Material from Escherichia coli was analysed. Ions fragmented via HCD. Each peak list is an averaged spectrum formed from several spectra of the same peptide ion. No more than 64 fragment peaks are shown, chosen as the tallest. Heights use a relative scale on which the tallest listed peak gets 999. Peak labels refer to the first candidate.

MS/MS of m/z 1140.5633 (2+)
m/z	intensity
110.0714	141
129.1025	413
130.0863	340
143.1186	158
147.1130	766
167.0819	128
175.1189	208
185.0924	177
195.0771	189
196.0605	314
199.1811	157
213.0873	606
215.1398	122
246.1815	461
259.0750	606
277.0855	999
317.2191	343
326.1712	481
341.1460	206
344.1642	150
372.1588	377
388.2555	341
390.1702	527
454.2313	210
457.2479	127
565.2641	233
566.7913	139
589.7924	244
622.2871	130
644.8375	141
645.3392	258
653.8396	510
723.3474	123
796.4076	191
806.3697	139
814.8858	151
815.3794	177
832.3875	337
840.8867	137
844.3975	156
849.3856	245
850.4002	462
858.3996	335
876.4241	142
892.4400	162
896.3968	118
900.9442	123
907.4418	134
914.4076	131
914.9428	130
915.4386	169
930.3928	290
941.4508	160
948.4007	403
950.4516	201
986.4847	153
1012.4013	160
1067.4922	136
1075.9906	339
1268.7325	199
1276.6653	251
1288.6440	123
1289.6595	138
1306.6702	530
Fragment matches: [(129.1025, "y1-H2O"), (130.0863, "y1-NH3"), (147.1130, "y1"), (213.0873, "b2-CH4SO"), (246.1815, "y2"), (259.0750, "b2-H2O"), (277.0855, "b2"), (317.2191, "y3"), (326.1712, "b3-CH4SO"), (372.1588, "b3-H2O"), (388.2555, "y4"), (390.1702, "b3"), (644.8375, "y12-H2O++"), (653.8396, "y12++"), (796.4076, "y15++"), (1289.6595, "y12-NH3"), (1306.6702, "y12")]
Match: EM(+15.99)LIADGIDPNELLNSLAAVK and a potassium ion in place of a proton (+37.956 Da), position not fixed by the fragments (prob. 90%)
Protein match: DNA-binding protein H-NS (hns, P0ACF8)
Protein positions: 63-83
Protein's organism: Escherichia coli